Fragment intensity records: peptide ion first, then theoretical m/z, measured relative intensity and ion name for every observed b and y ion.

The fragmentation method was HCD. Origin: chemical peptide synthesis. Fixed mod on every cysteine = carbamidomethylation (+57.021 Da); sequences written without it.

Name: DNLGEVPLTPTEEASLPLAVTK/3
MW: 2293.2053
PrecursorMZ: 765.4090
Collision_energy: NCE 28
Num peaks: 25
147.1128 7 y1+
230.0771 100 b2+
248.1605 8 y2+
314.7050 4 y6++
343.1612 23 b3+
347.2289 5 y3+
400.1827 9 b4+
418.2660 5 y4+
529.2253 18 b5+
628.2937 16 b6+
628.4028 41 y6+
678.3745 19 y13++
728.8983 13 y14++
741.4869 6 y7+
828.5189 19 y8+
833.9667 29 y16++
838.4305 3 b8+
883.5009 10 y17++
899.5560 16 y9+
939.4782 9 b9+
1028.5986 12 y10+
1157.6412 9 y11+
1258.6890 3 y12+
1355.7417 31 y13+
1456.7893 3 y14+

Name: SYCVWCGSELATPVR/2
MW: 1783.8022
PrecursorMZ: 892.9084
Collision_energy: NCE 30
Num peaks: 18
175.1190 8 y1+
251.1026 16 b2+
371.2401 49 y3+
411.1333 59 b3+
472.2878 29 y4+
510.2017 18 b4+
543.3250 18 y5+
638.3112 5 y11++
656.4090 14 y6+
696.2810 10 b5+
785.4516 10 y7+
856.3116 5 b6+
872.4836 13 y8+
929.5051 63 y9+
1089.5358 82 y10+
1275.6150 100 y11+
1374.6835 23 y12+
1534.7141 4 y13+

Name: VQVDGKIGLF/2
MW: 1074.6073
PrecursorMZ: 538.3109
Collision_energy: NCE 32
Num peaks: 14
166.0863 17 y1+
228.1343 100 b2+
279.1703 3 y2+
327.2027 6 b3+
375.2133 1 y7++
442.2296 1 b4+
449.2758 3 y4+
488.7767 2 y9++
577.3708 3 y5+
634.3923 17 y6+
749.4192 27 y7+
797.4516 2 b8+
848.4876 43 y8+
976.5462 1 y9+

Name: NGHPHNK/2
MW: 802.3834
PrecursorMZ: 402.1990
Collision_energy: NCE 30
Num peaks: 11
147.1128 27 y1+
172.0717 6 b2+
261.1557 60 y2+
309.1306 40 b3+
316.6668 26 y5++
329.1462 2 b6++
345.1775 11 y6++
398.2146 20 y3+
406.1833 1 b4+
495.2674 100 y4+
543.2422 10 b5+

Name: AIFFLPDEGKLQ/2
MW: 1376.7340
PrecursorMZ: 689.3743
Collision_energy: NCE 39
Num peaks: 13
147.0764 10 y1+
185.1284 88 b2+
260.1605 11 y2+
332.1969 100 b3+
388.2554 15 y3+
393.7032 17 y7++
445.2769 20 y4+
479.2653 12 b4+
574.3195 13 y5+
689.3464 9 y6+
786.3992 45 y7+
899.4833 6 y8+
1046.5516 2 y9+

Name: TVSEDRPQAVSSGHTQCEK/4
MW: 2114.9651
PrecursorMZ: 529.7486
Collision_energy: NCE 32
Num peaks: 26
147.1128 4 y1+
201.1234 19 b2+
276.1554 1 y2+
401.6793 7 y6++
430.1900 4 y7++
436.1860 4 y3+
473.7060 5 y8++
517.2220 8 y9++
528.9231 4 y14+++
564.2446 4 y4+
566.7562 1 y10++
567.2654 11 y15+++
602.2748 1 y11++
610.2796 6 y16+++
639.2903 100 y17+++
665.2923 16 y5+
666.3041 6 y12++
672.3131 4 y18+++
714.8304 3 y13++
802.3512 4 y6+
850.3945 3 y15++
859.3727 5 y7+
946.4047 5 y8+
958.4318 1 y17++
1033.4368 12 y9+
1132.5051 1 y10+

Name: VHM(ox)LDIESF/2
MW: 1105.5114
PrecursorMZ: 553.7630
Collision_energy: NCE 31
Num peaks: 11
166.0863 100 y1+
237.1346 19 b2+
253.1183 87 y2+
306.6441 4 b5++
382.1609 4 y3+
384.1700 26 b3+
497.2541 10 b4+
612.2810 58 b5+
725.3651 41 b6+
854.4077 32 b7+
941.4397 7 b8+

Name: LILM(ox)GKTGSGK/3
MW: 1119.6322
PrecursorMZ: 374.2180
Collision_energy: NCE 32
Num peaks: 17
147.1128 12 y1+
204.1343 11 y2+
227.1754 22 b2+
289.1689 2 y6++
291.1663 9 y3+
317.6796 4 y7++
348.1878 21 y4+
391.1973 62 y8++
415.7439 49 b8++
447.7393 53 y9++
449.2354 48 y5+
504.2813 6 y10++
577.3304 10 y6+
634.3519 100 y7+
781.3873 33 y8+
830.4804 7 b8+
894.4713 5 y9+

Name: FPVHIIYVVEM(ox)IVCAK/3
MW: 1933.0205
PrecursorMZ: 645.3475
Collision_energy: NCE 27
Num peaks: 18
369.1879 9 y6++
378.1806 32 y3+
435.7473 23 b7++
477.2490 43 y4+
483.2434 16 y8++
485.2815 19 b8++
590.3331 28 y5+
599.3370 10 b10++
672.8547 9 b11++
707.4239 19 b6+
737.3685 39 y6+
866.4110 100 y7+
870.4872 35 b7+
965.4794 26 y8+
969.5557 64 b8+
1068.6240 20 b9+
1197.6666 10 b10+
1344.7020 10 b11+

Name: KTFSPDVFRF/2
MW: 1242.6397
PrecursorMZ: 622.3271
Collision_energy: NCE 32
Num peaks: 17
166.0863 35 y1+
230.1499 9 b2+
322.1874 3 y2+
377.2183 3 b3+
390.7056 9 y6++
464.2504 3 b4+
469.2558 5 y3+
539.7877 4 b9++
568.3242 30 y4+
676.3301 4 b6+
683.3511 4 y5+
775.3985 3 b7+
780.4039 65 y6+
867.4359 58 y7+
1014.5043 100 y8+
1078.5680 3 b9+
1115.5520 87 y9+

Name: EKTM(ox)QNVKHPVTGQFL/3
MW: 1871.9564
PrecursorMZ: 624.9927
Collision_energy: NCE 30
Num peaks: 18
132.1019 56 y1+
258.1448 6 b2+
279.1703 66 y2+
359.1925 4 b3+
506.2279 1 b4+
556.7795 5 b9++
605.3058 2 b10++
654.8401 17 b11++
664.3665 5 y6+
705.3639 7 b12++
733.8746 22 b13++
757.8928 7 y13++
761.4192 4 y7+
797.9039 100 b14++
808.4167 6 y14++
871.4382 30 b15++
975.4928 4 b8+
1112.5518 3 b9+

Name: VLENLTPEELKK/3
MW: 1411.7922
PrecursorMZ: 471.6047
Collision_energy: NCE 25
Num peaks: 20
147.1128 5 y1+
213.1598 31 b2+
275.2078 3 y2+
342.2024 3 b3+
372.2185 38 y6++
388.2918 4 y3+
422.7424 7 y7++
456.2453 12 b4+
479.2844 3 y8++
517.3344 5 y4+
536.3058 14 y9++
569.3293 18 b5+
600.8271 83 y10++
646.3770 5 y5+
657.3692 56 y11++
670.3770 2 b6+
743.4298 100 y6+
844.4775 19 y7+
957.5615 6 y8+
1071.6045 4 y9+

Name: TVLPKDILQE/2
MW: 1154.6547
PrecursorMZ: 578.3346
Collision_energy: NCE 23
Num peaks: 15
148.0604 15 y1+
201.1234 89 b2+
276.1190 21 y2+
314.2074 37 b3+
389.2031 3 y3+
421.7346 6 y7++
440.7787 2 b8++
478.2766 43 y8++
504.8080 15 b9++
745.4091 2 y6+
767.4662 10 b7+
842.4618 100 y7+
880.5502 28 b8+
955.5459 59 y8+
1008.6088 13 b9+

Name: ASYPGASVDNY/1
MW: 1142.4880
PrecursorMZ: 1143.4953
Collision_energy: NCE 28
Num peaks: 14
296.1241 2 y2+
411.1510 2 y3+
419.1925 1 b4+
476.2140 3 b5+
547.2511 6 b6+
597.2515 3 y5+
634.2831 5 b7+
668.2886 1 y6+
725.3101 1 y7+
733.3515 3 b8+
822.3629 100 y8+
848.3785 2 b9+
962.4214 2 b10+
985.4261 16 y9+